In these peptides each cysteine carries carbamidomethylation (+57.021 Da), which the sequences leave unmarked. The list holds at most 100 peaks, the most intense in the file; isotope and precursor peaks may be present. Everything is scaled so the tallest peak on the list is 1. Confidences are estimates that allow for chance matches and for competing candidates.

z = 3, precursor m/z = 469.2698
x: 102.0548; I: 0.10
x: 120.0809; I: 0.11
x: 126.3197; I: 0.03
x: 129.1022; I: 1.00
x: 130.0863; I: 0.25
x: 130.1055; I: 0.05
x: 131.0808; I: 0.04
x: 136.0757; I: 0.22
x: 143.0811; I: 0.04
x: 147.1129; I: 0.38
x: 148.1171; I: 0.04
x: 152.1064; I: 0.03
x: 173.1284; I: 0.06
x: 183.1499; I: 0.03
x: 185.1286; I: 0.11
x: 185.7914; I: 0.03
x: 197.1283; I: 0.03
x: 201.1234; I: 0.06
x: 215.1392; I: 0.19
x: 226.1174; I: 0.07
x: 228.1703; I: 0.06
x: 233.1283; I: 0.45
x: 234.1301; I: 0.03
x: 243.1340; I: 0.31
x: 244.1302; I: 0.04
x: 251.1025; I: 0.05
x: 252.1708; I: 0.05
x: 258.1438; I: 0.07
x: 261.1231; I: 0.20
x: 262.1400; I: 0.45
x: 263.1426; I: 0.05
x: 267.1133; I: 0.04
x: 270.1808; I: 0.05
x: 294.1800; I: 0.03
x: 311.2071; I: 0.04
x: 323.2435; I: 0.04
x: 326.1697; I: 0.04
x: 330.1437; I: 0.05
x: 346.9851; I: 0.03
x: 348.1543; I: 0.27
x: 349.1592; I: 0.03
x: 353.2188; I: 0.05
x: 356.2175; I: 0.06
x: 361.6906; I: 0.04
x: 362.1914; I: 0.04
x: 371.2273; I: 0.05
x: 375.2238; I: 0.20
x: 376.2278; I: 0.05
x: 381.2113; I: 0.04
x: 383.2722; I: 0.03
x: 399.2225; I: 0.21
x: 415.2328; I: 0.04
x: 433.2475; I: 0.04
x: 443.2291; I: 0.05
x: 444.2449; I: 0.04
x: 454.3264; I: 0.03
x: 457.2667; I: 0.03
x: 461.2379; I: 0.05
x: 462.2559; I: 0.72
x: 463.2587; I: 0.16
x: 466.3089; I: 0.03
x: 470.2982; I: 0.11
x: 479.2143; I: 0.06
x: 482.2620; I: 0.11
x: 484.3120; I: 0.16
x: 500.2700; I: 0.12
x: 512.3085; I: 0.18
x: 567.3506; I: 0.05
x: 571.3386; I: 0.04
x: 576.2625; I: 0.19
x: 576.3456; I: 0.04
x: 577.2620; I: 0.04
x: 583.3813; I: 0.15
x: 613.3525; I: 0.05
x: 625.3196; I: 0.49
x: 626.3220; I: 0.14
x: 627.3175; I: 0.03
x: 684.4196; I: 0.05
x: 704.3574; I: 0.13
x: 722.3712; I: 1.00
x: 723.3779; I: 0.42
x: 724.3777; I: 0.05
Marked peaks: 147.11 (y1) | 262.14 (y2) | 375.22 (y3) | 462.26 (y4) | 625.32 (y5) | 722.37 (y6) | 361.69 (y6++) | 228.17 (b2) | 583.38 (b5) | 129.10 (y1-H2O) | 130.09 (y1-NH3) | 244.13 (y2-H2O) | 444.24 (y4-H2O) | 704.36 (y6-H2O) | 323.24 (b3-H2O) | 173.13 (internal-SL-CO) | 197.13 (internal-LT-H2O) | 201.12 (internal-SL) | 215.14 (internal-LT) | 233.13 (internal-PY-CO) | 243.13 (internal-LE) | 251.10 (internal-YS) | 261.12 (internal-PY) | 330.14 (internal-PYS-H2O) | 348.15 (internal-PYS) | 353.22 (internal-KLE-H2O) | 356.22 (internal-LEL) | 371.23 (internal-KLE) | 457.27 (internal-LELT) | 461.24 (internal-PYSL) | 479.21 (internal-YSLD) | 484.31 (internal-KLEL) | 576.26 (internal-PYSLD) | 102.05 (immonium E) | 136.08 (immonium Y) | 130.11 (y1-H2O isotope) | 148.12 (y1 isotope) | 234.13 (internal-PY-CO isotope) | 263.14 (y2 isotope) | 349.16 (internal-PYS isotope) | 362.19 (y6++ isotope) | 376.23 (y3 isotope) | 463.26 (y4 isotope) | 577.26 (internal-PYSLD isotope) | 626.32 (y5 isotope) | 723.38 (y6 isotope) | 724.38 (y6 2nd isotope)
Call: VKLELTPYSLDK
Confidence in the match: confident, 99%
Runners-up: none found
PTMs: none; Calculated monoisotopic mass: 1404.7864 Da; Explained intensity: 81%; Cleavages seen: 8 of 11; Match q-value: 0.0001; Protein match: Translation initiation factor IF-1 (infA, P65108); Protein positions: 53-64; Order taken from the database: V1-K2, L3-L5

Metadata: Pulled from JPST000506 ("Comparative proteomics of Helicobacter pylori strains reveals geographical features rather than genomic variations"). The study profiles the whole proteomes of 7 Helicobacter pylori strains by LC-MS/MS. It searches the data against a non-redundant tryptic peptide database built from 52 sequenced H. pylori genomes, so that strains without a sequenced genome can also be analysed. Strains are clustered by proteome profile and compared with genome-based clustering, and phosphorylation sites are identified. Digested with trypsin.